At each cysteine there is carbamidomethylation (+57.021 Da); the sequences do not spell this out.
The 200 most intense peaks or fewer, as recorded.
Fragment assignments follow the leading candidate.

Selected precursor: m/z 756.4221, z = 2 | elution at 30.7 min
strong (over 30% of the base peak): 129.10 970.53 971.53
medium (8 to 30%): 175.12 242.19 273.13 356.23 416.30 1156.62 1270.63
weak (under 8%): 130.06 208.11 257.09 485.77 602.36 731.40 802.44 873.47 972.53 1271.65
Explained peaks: [(175.12, "y1 +R"), (416.30, "y3 +LK"), (602.36, "y5 +AD"), (731.40, "y6 +E"), (802.44, "y7 +A"), (873.47, "y8 +A"), (970.53, "y9 +P"), (485.77, "y9++"), (1156.62, "y10 +W"), (1270.63, "y11 +N"), (242.19, "b2 +LK"), (356.23, "b3 +N"), (971.53, "y9 iso1")]
Putative peptide: LKNWPAAEADLKR [almost certain, 99%]
Chemical formula: C68H110N20O19 | Theoretical neutral mass: 1510.8256 Da | Mass error: +2.7 ppm | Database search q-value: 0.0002 | Observed mass: 1510.830 Da

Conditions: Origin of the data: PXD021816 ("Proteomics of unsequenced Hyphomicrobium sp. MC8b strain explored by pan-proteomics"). The sample analysed here came from Hyphomicrobium sp. MC8b. Conditions of this sample: strain: MC8b; material: cells; medium: mineral minimal medium; time: exponential phase; genome: PRJEB40967. Cleavage enzyme: trypsin. MS/MS acquired on Q Exactive HF.